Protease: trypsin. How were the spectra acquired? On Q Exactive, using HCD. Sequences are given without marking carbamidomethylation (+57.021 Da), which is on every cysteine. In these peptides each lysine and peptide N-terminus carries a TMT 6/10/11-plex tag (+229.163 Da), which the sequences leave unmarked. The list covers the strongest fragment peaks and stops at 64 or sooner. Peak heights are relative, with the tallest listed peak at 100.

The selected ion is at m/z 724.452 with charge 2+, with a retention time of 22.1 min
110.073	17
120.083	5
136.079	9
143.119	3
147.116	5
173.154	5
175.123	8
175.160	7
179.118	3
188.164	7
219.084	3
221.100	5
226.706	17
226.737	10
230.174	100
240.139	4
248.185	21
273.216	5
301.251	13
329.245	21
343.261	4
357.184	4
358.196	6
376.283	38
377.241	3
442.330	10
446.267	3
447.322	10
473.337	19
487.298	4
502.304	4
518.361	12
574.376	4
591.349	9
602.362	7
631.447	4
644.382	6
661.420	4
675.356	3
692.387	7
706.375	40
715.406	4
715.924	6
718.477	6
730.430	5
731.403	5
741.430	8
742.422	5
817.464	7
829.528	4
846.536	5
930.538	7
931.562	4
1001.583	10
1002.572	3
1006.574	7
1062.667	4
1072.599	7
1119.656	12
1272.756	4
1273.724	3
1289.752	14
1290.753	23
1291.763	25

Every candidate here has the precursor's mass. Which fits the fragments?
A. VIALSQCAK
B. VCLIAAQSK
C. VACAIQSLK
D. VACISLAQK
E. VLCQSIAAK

Answer E: VLCQSIAAK. Count the b and y ions that match: 8 for A, 7 for B, 4 for C, 4 for D and 15 for E.

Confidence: secure, 99%
Fragment ions: cleaved tag (230.174), a1 (301.251), b1 (329.245), y1 (376.283), b2 (442.330), y2 (447.322), y3 (518.361), a3 (574.376), b3 (602.362), y4 (631.447), y5 (718.477), b4 (730.430), b5 (817.464), y6-17 (829.528), y6 (846.536), b6 (930.538), b7 (1001.583), b7 M+1 (1002.572), y7 (1006.574), y8 (1119.656)